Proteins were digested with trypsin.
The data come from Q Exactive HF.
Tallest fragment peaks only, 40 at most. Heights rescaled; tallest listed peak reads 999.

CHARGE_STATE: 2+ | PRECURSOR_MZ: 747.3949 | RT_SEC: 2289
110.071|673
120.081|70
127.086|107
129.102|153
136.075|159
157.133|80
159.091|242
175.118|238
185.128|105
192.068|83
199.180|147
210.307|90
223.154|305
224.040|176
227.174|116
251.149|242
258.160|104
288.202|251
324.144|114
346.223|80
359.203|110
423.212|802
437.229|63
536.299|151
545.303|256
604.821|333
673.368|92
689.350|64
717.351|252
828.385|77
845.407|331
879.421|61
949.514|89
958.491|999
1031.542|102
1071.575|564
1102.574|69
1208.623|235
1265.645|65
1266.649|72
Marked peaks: y1 (175.12); y2 (288.20); y4 (545.30); y6 (717.35); y7 (845.41); y8 (958.49); y9 (1071.58); y10 (1208.62); y10(2+) (604.82); b3 (423.21); b4 (536.30); y7-NH3 (828.39); y11-NH3(2+) (689.35); a2 (258.16); int(IL-CO) (199.18); int(HI-CO) (223.15); int(IL) (227.17); int(HI) (251.15); int(WH) (324.14); int(WHI) (437.23); immonium H (110.07); immonium W (159.09)
Call: VWHILQGDQELR (0.99)
Precursor error: -2.3 ppm
Precursor neutral mass: 1492.775 Da